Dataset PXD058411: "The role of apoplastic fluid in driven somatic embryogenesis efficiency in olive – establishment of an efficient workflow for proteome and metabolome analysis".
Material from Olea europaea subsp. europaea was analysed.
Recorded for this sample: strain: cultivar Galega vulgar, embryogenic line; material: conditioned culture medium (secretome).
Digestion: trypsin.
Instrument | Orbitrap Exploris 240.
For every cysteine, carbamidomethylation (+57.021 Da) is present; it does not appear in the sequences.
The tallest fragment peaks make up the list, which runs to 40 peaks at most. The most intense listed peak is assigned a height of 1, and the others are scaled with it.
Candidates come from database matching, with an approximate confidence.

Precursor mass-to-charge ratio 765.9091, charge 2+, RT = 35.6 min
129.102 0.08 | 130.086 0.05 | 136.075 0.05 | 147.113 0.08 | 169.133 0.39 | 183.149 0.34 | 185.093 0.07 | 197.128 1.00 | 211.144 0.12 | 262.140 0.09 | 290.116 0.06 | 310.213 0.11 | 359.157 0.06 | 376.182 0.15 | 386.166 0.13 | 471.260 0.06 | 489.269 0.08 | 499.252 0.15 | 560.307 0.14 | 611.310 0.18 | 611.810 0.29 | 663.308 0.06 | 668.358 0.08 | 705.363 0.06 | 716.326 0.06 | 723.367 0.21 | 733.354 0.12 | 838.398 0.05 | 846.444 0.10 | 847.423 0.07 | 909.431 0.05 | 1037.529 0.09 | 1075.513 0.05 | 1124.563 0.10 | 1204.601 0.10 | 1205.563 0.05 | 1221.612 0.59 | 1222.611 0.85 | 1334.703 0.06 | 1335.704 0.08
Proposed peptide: VPIPSSNIYAINDK
Estimated confidence: 99%
Formula: C69H111N17O22; Mass error: -3.5 ppm; Share of listed intensity explained: 84%; Bond coverage: 10 of 13
Assignments: 197.128 = b2; 1222.611 = y11 iso1; 1221.612 = y11; 169.133 = a2; 183.149 = internal PI-28; 723.367 = y6; 611.310 = y11^2+; 499.252 = internal PSSNI; 376.182 = y3; 560.307 = y5; 386.166 = internal PSSN; 211.144 = internal PI; 310.213 = b3; 1124.563 = y10; 1204.601 = y11-17; 262.140 = y2; 1037.529 = y9; 489.269 = y4; 129.102 = y1-18; 1335.704 = y12 iso1; 147.113 = y1; 185.093 = internal PS; 359.157 = y3-17; 705.363 = y6-18; 471.260 = y4-18; 1334.703 = y12; 136.075 = imm Y; 130.086 = y1-17